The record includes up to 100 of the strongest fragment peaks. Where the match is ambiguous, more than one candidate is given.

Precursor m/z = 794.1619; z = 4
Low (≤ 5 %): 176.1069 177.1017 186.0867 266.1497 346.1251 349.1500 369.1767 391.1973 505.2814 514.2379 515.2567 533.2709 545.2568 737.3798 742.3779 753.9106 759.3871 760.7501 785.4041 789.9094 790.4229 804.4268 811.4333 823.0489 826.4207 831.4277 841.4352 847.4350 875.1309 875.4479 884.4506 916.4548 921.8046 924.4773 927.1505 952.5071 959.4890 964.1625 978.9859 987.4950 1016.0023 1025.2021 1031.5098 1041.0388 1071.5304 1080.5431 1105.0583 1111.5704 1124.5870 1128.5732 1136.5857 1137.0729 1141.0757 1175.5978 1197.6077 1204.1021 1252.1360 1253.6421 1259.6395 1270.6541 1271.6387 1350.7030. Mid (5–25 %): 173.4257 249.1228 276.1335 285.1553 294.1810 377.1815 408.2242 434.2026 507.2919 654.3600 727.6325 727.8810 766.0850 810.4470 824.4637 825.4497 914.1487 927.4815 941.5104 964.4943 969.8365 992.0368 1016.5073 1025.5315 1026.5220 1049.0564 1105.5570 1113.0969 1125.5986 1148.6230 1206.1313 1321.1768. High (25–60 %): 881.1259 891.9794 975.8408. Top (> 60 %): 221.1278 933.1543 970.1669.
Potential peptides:
- TFQGVTEDAKNTVYLRPETAQGIFVNFK	99%
Modified residues: none
Chemical formula: C144H221N37O44
Calculated monoisotopic mass: 3172.6193 Da
Precursor error: -0.3 ppm
Intensity explained: 61%
Backbone bonds with an ion: 22 of 27
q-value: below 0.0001
Stretches of unproven order: T1-F2, E18-Q21, F27-K28
Assigned peaks: 186.0867 internal QG, 221.1278 a2, 249.1228 b2, 276.1335 internal FQ, 285.1553 internal QGV, 294.1810 y2, 346.1251 internal TED, 377.1815 b3, 391.1973 y3-NH3, 408.2242 y3, 434.2026 b4, 507.2919 y4, 515.2567 b5-H2O, 533.2709 b5, 654.3600 y5, 753.9106 y13++, 766.0850 y20+++, 789.9094 prec-NH3++++, 804.4268 y21+++, 810.4470 y14++, 824.4637 y7, 847.4350 y22+++, 881.1259 y23+++, 891.9794 y15++, 914.1487 y24+++, 933.1543 y25+++, 941.5104 y16++, 975.8408 y26+++, 992.0368 y17++, 1016.5073 b18-H2O++, 1049.0564 y18++, 1113.0969 y19++, 1148.6230 y20++, 1175.5978 b21++, 1204.1021 b22++, 1206.1313 y21++, 1252.1360 b23-NH3++, 1253.6421 y11, 1270.6541 y22++, 1321.1768 y23++, 1350.7030 y12

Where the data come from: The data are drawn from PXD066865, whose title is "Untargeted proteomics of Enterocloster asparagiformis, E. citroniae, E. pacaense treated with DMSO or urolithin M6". The sample: material: cell lysate; treatment: vehicle (DMSO); time: 4 h. Enzymatic digestion was performed using trypsin. The instrument was Orbitrap Fusion.